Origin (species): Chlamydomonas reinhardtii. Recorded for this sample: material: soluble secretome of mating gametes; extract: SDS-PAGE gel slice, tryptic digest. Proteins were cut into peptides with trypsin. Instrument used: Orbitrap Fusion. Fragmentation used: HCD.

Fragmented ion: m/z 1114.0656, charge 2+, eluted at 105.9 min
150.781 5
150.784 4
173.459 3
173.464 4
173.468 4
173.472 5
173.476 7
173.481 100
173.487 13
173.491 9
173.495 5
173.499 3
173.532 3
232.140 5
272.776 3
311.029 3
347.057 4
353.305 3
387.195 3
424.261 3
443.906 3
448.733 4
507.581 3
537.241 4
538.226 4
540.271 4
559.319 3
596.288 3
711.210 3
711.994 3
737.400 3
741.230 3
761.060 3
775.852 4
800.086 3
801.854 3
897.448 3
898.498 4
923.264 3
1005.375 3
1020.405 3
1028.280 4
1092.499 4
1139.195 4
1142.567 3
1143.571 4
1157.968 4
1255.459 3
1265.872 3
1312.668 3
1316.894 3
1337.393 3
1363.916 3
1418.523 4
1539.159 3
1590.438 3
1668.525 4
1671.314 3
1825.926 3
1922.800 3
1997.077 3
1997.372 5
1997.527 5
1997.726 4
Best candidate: ATGNGTAASALGLDEPIELVDGR
Confidence: toss-up, 60%
Marked peaks: 232.140 [y2] | 559.319 [y5] | 897.448 [b11-H2O] | 898.498 [y8] | 1142.567 [y10] | 1143.571 [y10 13C] | 1312.668 [y12]